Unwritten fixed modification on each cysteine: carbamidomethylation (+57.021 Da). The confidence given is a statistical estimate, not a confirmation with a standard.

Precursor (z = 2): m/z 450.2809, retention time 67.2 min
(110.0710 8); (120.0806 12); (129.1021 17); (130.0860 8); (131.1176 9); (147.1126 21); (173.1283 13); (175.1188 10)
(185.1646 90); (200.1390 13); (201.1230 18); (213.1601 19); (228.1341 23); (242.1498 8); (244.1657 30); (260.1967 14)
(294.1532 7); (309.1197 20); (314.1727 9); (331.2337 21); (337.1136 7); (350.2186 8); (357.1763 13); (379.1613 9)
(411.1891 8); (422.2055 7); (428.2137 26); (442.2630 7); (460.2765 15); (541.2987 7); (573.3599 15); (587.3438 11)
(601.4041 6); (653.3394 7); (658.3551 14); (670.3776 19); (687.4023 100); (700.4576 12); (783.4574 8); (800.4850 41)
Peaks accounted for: 147.1126 is y1 +K, 260.1967 is y2 +L, 331.2337 is y3 +A, 460.2765 is y4 +E, 573.3599 is y5 +L, 687.4023 is y6 +N, 800.4850 is y7 +L, 213.1601 is b2 +VL, 129.1021 is y1-H2O, 130.0860 is y1-NH3, 442.2630 is y4-H2O, 670.3776 is y6-NH3, 783.4574 is y7-NH3, 185.1646 is a2, 200.1390 is internal-LN-CO, 228.1341 is internal-LN, 314.1727 is internal-LEA, 357.1763 is internal-NLE, 428.2137 is internal-NLEA
Sequences that fit:
* VLNLEALK: 99%
Molecular formula: C41H74N10O12
Theoretical neutral mass: 898.5488 Da
Precursor error: -1.7 ppm
Explained intensity: 67%
Bond coverage: 7 of 7
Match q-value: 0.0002
Precursor neutral mass: 898.547 Da

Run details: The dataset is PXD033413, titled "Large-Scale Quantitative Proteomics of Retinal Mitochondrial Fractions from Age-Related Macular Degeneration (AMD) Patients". The sample was prepared from Homo sapiens. Sample conditions: material: retinal pigment epithelium, organelle-enriched fraction; clinical group: no AMD (Minnesota Grading System stage 1). Digestion of the proteins employed trypsin. Spectra from Orbitrap Fusion Lumos.